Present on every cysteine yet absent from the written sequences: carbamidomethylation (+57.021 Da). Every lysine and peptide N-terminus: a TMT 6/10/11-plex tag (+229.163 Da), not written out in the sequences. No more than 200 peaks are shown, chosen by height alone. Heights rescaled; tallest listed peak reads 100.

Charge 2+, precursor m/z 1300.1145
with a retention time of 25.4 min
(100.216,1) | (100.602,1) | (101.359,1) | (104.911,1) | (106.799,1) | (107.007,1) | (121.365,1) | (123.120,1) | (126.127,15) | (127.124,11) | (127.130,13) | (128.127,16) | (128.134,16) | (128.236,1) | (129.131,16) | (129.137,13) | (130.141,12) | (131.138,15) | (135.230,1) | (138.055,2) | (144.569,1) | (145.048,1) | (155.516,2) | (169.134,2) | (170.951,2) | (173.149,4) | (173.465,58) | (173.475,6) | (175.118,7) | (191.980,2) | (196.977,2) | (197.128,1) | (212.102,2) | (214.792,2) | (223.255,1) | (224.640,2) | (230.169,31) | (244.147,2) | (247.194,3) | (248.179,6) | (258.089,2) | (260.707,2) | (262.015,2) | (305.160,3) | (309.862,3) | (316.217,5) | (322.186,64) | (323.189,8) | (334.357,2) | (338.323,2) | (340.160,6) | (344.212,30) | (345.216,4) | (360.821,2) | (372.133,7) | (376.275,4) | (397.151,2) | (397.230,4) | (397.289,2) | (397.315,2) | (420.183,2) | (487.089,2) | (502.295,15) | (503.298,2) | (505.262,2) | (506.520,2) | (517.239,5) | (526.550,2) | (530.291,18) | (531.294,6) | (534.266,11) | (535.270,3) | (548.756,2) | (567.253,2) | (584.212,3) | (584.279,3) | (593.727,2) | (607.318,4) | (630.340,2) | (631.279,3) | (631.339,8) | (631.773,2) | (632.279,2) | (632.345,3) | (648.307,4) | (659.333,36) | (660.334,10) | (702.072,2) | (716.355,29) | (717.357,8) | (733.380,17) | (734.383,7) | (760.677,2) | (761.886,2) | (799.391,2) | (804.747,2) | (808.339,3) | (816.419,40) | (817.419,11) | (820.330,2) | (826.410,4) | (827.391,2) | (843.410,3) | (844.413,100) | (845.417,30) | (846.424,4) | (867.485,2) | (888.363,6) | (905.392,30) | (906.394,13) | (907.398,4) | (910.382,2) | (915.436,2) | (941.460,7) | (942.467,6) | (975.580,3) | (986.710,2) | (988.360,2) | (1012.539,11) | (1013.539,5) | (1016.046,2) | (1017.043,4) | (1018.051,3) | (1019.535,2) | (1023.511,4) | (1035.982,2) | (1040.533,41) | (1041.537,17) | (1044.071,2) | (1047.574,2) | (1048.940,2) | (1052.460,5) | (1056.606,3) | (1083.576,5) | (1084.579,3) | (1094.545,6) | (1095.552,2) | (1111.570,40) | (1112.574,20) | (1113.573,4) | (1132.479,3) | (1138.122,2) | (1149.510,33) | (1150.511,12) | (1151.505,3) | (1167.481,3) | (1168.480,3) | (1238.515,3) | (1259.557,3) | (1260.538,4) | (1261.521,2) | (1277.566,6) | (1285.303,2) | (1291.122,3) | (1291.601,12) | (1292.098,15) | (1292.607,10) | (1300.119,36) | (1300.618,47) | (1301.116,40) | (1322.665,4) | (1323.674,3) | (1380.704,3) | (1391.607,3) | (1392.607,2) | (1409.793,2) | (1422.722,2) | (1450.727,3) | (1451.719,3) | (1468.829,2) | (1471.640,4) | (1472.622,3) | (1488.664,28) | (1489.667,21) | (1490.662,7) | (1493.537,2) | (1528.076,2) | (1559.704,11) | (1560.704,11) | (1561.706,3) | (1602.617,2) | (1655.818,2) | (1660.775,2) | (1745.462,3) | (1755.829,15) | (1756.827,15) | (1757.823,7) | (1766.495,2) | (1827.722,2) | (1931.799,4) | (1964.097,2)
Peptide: NWEGQPVAPNQPFPCNPDFR - almost certain
Theoretical neutral mass: 2598.2277 Da | Explained intensity: 82% | Backbone bonds with an ion: 18 of 19 | Protein: 37S ribosomal protein S35, mitochondrial (CTHT_0011390, G0S0V6) | Location: 109-128 | Measured neutral mass: 2598.214 Da
Assigned peaks:
844.413: b5+
322.186: y2+
1300.618: prec++ isotope
1040.533: b7+
816.419: a5+
1301.116: prec++ 2nd isotope
1111.570: b8+
659.333: b3+
1300.119: prec++
1149.510: y9+
230.169: cleaved tag
344.212: b1+
905.392: y7+
845.417: b5+ isotope
716.355: b4+
1488.664: y12+
1489.667: y12+ isotope
1112.574: b8+ isotope
530.291: b2+
1041.537: b7+ isotope
129.131: tag reporter
128.134: tag reporter
128.127: tag reporter
126.127: tag reporter
502.295: a2+
1292.098: prec-NH3++ isotope
1755.829: y15+
1756.827: y15+ isotope
131.138: tag reporter
129.137: tag reporter
127.130: tag reporter
906.394: y7+ isotope
1150.511: y9+ isotope
1291.601: prec-NH3++
130.141: tag reporter
1012.539: a7+
534.266: y4+
1560.704: y13+ isotope
817.419: a5+ isotope
1559.704: y13+
127.124: tag reporter
660.334: b3+ isotope
1292.607: prec-NH3++ 2nd isotope
717.357: b4+ isotope
631.339: a3+
323.189: y2+ isotope
1490.662: y12+ 2nd isotope
175.118: y1+
941.460: b6+
1757.823: y15+ 2nd isotope
372.133: internal PCN
340.160: internal PNQ
942.467: b6+ isotope
888.363: y7-NH3+
531.294: b2+ isotope
1094.545: b8-NH3+
1277.566: y10+
316.217: a1+
1083.576: a8+
517.239: y4-NH3+
1052.460: y8+
1013.539: a7+ isotope
1260.538: y10-NH3+
826.410: b5-H2O+
1113.573: b8+ 2nd isotope
1023.511: b7-NH3+
846.424: b5+ 2nd isotope
1471.640: y12-NH3+
345.216: b1+ isotope
907.398: y7+ 2nd isotope
1322.665: b10+
648.307: y5+
607.318: internal PVAPNQ
631.279: y5-NH3+
1132.479: y9-NH3+
808.339: y6+
632.345: a3+ isotope
305.160: y2-NH3+
1450.727: b11+
1084.579: a8+ isotope
584.212: internal PCNPD
1561.706: y13+ 2nd isotope
1259.557: y10-H2O+
1323.674: b10+ isotope
1151.505: y9+ 2nd isotope
1291.122: prec-H2O++
1391.607: y11+
535.270: y4+ isotope
584.279: internal PNQPF
1451.719: b11+ isotope
1392.607: y11+ isotope
1095.552: b8-NH3+ isotope
827.391: b5-NH3+
1422.722: a11+
420.183: y3-NH3+
212.102: internal PN
258.089: internal PC
503.298: a2+ isotope
169.134: internal PV-CO
632.279: y5-NH3+ isotope
197.128: internal PV

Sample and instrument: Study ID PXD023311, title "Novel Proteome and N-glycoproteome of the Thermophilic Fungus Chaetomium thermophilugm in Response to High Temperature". The sample was prepared from Thermochaetoides thermophila. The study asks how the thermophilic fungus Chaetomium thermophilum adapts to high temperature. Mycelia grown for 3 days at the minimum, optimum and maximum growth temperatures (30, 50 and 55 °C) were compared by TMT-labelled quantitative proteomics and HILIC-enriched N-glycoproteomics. Sample details: strain: CGMCC 3.17990; material: mycelium; medium: CCM medium; time: 3 days growth; temperature: 30, 50 and 55 °C mixed in one TMT set; fraction: 3. Proteins were subjected to digestion with trypsin. Measured on Q Exactive Plus (HCD).